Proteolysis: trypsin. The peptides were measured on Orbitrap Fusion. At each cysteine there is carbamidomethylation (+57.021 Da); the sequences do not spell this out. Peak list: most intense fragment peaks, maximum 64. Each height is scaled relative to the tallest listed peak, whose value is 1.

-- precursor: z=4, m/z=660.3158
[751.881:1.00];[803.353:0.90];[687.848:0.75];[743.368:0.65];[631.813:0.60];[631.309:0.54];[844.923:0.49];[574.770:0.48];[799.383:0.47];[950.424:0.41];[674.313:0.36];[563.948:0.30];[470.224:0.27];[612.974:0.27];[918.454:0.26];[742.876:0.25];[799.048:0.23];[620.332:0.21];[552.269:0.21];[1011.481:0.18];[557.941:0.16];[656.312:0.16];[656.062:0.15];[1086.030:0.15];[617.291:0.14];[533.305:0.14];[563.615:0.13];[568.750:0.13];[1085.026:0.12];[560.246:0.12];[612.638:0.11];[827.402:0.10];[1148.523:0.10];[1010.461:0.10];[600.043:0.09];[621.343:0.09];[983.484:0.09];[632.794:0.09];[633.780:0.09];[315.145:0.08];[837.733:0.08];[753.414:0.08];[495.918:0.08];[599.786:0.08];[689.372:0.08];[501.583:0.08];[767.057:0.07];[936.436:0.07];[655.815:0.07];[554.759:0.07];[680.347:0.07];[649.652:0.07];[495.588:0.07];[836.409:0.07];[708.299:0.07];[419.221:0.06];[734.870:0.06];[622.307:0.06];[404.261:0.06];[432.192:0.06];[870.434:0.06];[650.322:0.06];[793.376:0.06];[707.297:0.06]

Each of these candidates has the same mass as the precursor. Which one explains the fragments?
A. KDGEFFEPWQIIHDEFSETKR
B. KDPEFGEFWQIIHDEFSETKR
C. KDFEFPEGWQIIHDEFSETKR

Option: B; peptide: KDPEFGEFWQIIHDEFSETKR. Ion types: b and y; matched: 17 for A, 24 for B and 17 for C.

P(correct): 99%
Annotated peaks: 315.145 int. WQ | 404.261 y3 | 470.224 b4 | 501.583 y12+++ | 533.305 y4 | 560.246 b9-NH3++ | 563.615 y13+++ | 568.750 b9++ | 574.770 y9++ | 612.638 y14+++ | 617.291 b5 | 620.332 y5 | 622.307 y10-H2O++ | 631.309 y10++ | 631.813 y10++ 13C | 632.794 b10++ | 655.815 prec-H2O++++ | 656.062 prec-NH3++++ | 656.312 b6-H2O | 674.313 b6 | 687.848 y11++ | 707.297 int. PEFGEF | 742.876 y12-H2O++ | 743.368 y12-NH3++ | 751.881 y12++ | 799.048 y19+++ | 799.383 y19+++ 13C | 803.353 b7 | 836.409 y13-NH3++ | 844.923 y13++ | 918.454 y14++ | 936.436 b15++ | 950.424 b8 | 1011.481 y8 | 1085.026 y17++ | 1148.523 y9